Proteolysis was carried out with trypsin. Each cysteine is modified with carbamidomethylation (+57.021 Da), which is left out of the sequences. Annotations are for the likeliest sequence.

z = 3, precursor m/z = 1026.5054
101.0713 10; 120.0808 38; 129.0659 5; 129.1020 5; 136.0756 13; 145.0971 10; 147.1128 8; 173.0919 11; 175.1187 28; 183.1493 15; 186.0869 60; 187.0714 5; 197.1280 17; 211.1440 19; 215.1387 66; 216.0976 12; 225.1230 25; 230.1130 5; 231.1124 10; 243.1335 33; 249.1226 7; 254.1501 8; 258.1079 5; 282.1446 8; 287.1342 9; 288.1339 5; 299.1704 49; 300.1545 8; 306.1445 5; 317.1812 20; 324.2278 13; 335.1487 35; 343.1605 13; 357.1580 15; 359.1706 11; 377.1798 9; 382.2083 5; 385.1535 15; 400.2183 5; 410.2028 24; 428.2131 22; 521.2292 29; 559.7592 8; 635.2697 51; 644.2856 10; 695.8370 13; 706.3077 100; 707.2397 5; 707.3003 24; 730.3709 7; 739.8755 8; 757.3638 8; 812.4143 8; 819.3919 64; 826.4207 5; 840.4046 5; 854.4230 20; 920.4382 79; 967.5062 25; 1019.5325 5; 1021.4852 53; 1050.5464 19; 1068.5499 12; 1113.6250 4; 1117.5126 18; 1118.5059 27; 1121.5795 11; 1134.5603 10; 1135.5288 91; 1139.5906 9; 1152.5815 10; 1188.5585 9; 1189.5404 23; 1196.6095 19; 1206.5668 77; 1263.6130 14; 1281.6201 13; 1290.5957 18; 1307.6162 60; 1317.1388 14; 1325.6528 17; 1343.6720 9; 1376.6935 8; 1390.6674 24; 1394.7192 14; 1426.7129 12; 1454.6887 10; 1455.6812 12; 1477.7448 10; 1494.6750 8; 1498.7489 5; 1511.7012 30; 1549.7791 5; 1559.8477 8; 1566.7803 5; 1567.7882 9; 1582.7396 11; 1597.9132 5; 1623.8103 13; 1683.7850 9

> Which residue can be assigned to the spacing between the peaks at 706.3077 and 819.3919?
The distance between the peaks is 113.0842, which fits the residue mass of leucine or isoleucine (L/I), 113.0841.

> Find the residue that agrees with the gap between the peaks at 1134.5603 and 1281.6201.
The spacing of 147.0598 matches phenylalanine (F), whose residue mass is 147.0684.

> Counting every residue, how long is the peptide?
It has 27 residues.

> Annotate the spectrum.
y5 706.31, y9 1135.53, y7 920.44, y10 1206.57, a2 215.14, y6 819.39, internal-GQ 186.09, y11 1307.62, y8 1021.49, y4 635.27, internal-LGQ 299.17, imm F 120.08, y2 335.15, b2 243.13, y13 1511.70, y3 521.23, y1 175.12, y9-NH3 1118.51, b2-H2O 225.12, y6²⁺ 410.20, y10-NH3 1189.54, b4 428.21, internal-PI 211.14, y11-NH3 1290.60, y23²⁺ 1325.65, internal-PI-CO 183.15, b12 1394.72, y23-NH3²⁺ 1317.14, b11-H2O 1263.61, internal-PII 324.23, b15 1623.81, b11 1281.62, internal-NT 216.10, y12+i 1455.68, internal-TA 173.09, y14 1582.74, internal-TA-CO 145.10, imm Q 101.07, internal-FT-H2O 231.11, y12 1454.69, b10 1134.56, b13-H2O 1477.74, internal-TAGF 377.18, y15 1683.79, y10-H2O 1188.56, internal-TAN 287.13, y9-NH3²⁺ 559.76, b13-NH3²⁺ 739.88, b3-H2O 282.14, b12-H2O 1376.69, b15²⁺ 812.41, b3 300.15, y13-NH3 1494.68, internal-FT 249.12, internal-AG 129.07, b9 1019.53, internal-TAG 230.11, a4 400.22, internal-GFT-H2O 288.13, internal-GFT 306.14, b14-NH3 1549.78

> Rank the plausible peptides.
ELGQPIIMHDFLTAGFTANTTLANWCR
Probability: 99%

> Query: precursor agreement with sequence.
By calculation the m/z is 1026.5039, which means an error of +1.5 ppm.

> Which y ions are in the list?
y1, y2, y3, y4, y5, y6, y7, y8, y9, y10, y11, y12, y13, y14, y15 and y23.

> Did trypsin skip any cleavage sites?
Zero.